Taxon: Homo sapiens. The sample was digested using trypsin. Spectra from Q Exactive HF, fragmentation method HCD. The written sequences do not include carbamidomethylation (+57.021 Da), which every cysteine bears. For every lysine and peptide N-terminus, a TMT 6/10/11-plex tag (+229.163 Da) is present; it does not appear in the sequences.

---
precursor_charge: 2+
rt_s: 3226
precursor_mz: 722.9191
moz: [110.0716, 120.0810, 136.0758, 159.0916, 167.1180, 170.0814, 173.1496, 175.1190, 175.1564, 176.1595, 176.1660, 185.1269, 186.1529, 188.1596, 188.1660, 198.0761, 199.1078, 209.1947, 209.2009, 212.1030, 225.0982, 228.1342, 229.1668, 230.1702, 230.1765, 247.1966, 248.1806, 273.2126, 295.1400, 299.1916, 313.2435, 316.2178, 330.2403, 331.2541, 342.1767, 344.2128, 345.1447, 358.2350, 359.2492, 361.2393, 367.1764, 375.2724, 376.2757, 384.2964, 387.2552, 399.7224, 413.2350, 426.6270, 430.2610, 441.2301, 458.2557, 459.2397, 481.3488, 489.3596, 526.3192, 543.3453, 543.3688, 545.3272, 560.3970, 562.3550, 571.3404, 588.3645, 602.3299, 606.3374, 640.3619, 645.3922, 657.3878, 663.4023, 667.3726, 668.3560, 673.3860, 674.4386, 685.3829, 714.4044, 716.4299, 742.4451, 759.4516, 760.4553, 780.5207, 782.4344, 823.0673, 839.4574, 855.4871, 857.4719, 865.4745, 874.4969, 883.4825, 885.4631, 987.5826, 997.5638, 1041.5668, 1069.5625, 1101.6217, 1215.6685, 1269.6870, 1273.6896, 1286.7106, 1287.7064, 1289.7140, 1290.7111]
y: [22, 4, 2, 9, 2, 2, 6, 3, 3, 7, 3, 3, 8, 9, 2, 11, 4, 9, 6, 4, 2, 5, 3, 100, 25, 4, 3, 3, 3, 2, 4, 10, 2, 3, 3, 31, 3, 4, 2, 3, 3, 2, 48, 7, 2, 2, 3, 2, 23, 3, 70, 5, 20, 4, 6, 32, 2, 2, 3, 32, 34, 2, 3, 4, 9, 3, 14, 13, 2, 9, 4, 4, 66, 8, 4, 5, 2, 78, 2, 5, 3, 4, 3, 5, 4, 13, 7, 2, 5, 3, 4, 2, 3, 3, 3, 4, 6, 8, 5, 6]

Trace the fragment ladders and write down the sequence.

A precursor at m/z 722.9191 with charge 2+ means a neutral mass of 1443.824 Da.

y ions read from the C-terminal end; the starting point is water plus a proton (19.018):
y1 376.2757: +357.2579 = K(+229.16)
y2 562.3550: +186.0793 = W
y3 663.4023: +101.0473 = T
y4 760.4553: +97.0530 = P
y5 874.4969: +114.0416 = N
y6 987.5826: +113.0857 = L/I
y7 1101.6217: +114.0391 = N
From the final y ion to the whole peptide (MH+): 343.21 = N with the terminal +229.16

b ladder (N-terminus first), start = proton (1.007):
b1 344.2128: +343.2055 = N with the terminal +229.16
b2 458.2557: +114.0429 = N
b3 571.3404: +113.0847 = L/I
b4 685.3829: +114.0425 = N
b5 782.4344: +97.0515 = P
b6 883.4825: +101.0481 = T
b7 1069.5625: +186.0800 = W
MH+ less water exceeds the last b ion by 357.26, corresponding to K(+229.16)

The matching sequence is NNLNPTWK, which has a calculated mass of 1443.824 Da. The ladders do not distinguish L from I.

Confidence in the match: 99%
Fragment annotation: y1 (376.2757); y2 (562.3550); y3 (663.4023); y4 (760.4553); y5 (874.4969); y6 (987.5826); y7 (1101.6217); b1 (344.2128); b2 (458.2557); b3 (571.3404); b4 (685.3829); b5 (782.4344); b6 (883.4825); b7 (1069.5625); y1-NH3 (359.2492); y2-NH3 (545.3272); y3-H2O (645.3922); y4-H2O (742.4451); y5-NH3 (857.4719); b2-NH3 (441.2301); b4-H2O (667.3726); b4-NH3 (668.3560); b6-H2O (865.4745); a1 (316.2178); a2 (430.2610); a3 (543.3453); a4 (657.3878); a6 (855.4871); a7 (1041.5668); prec-NH3++ (714.4044); int. PT (199.1078); int. NP (212.1030); int. NL (228.1342); int. NLN (342.1767); imm W (159.0916); whole tag (230.1702)